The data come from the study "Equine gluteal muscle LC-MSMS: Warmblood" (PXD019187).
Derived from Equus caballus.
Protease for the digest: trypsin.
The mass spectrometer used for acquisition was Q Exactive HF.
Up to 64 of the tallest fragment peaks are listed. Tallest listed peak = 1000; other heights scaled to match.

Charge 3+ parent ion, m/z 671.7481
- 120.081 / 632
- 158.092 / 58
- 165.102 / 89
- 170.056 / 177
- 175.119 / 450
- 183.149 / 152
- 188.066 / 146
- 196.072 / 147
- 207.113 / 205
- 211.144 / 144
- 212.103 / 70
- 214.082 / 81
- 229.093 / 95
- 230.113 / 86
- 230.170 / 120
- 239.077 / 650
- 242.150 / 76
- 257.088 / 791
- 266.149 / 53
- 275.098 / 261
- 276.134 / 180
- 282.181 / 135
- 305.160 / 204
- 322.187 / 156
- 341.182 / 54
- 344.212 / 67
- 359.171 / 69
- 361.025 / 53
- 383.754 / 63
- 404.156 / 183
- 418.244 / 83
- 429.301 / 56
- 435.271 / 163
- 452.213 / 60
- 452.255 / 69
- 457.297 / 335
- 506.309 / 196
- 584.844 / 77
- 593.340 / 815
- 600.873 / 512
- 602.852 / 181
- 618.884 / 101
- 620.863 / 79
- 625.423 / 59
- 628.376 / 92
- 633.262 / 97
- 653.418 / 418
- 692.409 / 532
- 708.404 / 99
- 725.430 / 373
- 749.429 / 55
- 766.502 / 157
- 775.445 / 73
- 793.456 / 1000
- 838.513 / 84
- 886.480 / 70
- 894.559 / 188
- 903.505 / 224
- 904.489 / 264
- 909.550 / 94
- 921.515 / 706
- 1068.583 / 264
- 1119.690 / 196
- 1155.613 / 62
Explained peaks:
175.12  y1
628.38  y6
725.43  y7
838.51  y8
909.55  y9
1119.69  y11
344.21  b1
457.30  b2
653.42  b4
766.50  b5
894.56  b6
158.09  y1-NH3
708.40  y7-NH3
429.30  a2
625.42  a4
230.17  intact tag
Proposed sequence: (tmt)-NLPVLQPLALPPGLSVR - confident, 99%
Chemical formula: C91[13C]4H162N23[15N]O23
Monoisotopic mass: 2012.2349 Da
Mass error: -6.2 ppm
Intensity explained: 21%
Backbone bonds with an ion: 10 of 16
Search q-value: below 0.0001
From protein: Phosphoribosylformylglycinamidine synthase (PFAS, F7DW21)
Position in protein: 702-718
Order taken from the database: P3-V4, P7-L8, P12-V16